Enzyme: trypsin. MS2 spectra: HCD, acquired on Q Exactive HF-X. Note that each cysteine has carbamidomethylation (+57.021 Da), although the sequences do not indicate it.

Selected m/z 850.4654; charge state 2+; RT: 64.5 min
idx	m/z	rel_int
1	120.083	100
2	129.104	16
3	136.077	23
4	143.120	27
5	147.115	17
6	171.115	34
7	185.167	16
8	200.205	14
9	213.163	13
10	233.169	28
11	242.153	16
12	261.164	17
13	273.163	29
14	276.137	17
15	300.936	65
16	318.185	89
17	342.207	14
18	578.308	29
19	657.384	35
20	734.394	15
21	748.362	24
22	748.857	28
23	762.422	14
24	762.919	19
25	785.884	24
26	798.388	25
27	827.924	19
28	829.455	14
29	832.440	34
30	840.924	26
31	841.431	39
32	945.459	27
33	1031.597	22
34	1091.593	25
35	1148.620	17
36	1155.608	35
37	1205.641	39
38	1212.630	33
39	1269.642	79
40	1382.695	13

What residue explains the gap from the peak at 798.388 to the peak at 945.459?
The observed gap, 147.071, agrees with the residue mass of phenylalanine (F), 147.068.

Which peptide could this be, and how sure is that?
VAFLGGPLFFM(ox)SELR (prob. 90%)

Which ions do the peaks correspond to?
Imm-F at 120.083, a2 at 143.120, b2 at 171.115, int. FL-CO at 233.169, int. FL at 261.164, b3 at 318.185, y9++ at 578.308, y6-CH4SO at 734.394, y6 at 798.388, parent-H2O++ at 841.431, y7 at 945.459, b10-H2O at 1031.597, y10-CH4SO at 1148.620, y9 at 1155.608, y11-CH4SO at 1205.641, y10 at 1212.630, y11 at 1269.642, y12 at 1382.695

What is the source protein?
2-hydroxyglutaryl-CoA dehydratase (CKN69_00265, A0A7Z8G714, Carnobacterium divergens), residues 212 to 226 (not unique: other genes encoding it, 2).

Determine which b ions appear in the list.
b2 and b3.

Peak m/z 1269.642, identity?
m/z 1269.642: y11, the last 11 residues (GGPLFFMSELR), charge 1+.

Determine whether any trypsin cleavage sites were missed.
Count: 0.